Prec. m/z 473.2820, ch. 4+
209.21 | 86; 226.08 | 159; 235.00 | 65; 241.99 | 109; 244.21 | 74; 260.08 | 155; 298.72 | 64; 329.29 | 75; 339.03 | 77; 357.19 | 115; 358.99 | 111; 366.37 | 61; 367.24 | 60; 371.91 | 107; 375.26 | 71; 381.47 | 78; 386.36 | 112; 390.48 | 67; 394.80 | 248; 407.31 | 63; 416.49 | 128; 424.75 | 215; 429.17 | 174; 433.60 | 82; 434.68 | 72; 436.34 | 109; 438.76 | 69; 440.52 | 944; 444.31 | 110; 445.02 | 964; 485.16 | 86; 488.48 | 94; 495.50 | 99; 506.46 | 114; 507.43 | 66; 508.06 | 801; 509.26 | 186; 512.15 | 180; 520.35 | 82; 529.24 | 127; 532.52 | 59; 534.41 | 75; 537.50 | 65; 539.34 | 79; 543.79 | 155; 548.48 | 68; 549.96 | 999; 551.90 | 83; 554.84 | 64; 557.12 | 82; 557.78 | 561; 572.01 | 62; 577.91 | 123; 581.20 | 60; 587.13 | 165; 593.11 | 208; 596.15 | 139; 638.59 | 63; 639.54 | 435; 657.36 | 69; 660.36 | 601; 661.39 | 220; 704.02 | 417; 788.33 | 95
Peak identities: 488.48 -> y4; 660.36 -> y6; 788.33 -> y7; 394.80 -> y7²⁺; 508.06 -> y9²⁺; 557.78 -> y10²⁺; 512.15 -> y13³⁺; 549.96 -> y14³⁺; 244.21 -> b2; 357.19 -> b3; 485.16 -> b4; 438.76 -> b7²⁺; 495.50 -> b8²⁺; 551.90 -> b9²⁺; 226.08 -> b2-H2O; 329.29 -> a3; 661.39 -> y6 13C
Proposed peptide: DKIKEYVLLKGDRSLL [0.99]
Chemical formula: C86H148N22O25; Calculated mass: 1889.0986 Da; Mass error: +0.2 ppm; Explained intensity: 39%; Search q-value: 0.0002; Protein match: Histidine--tRNA ligase, mitochondrial (hts1, O43011); Position in protein: 298-313; Observed mass: 1889.099 Da; Stretches of unproven order: D1-K2, E5-Y6, G11-D12, R13-L16

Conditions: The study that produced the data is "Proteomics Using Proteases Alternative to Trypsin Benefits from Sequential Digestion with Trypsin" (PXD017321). The sample was sourced from Schizosaccharomyces pombe OY26. Experimental condition: strain: oy26; material: whole cell lysate; extract: in-gel digest with AspN. The proteins underwent Asp-N digestion. Instrument and fragmentation method: LTQ Orbitrap Elite, CID. Low-resolution MS/MS; allow 0.5 m/z on fragment masses.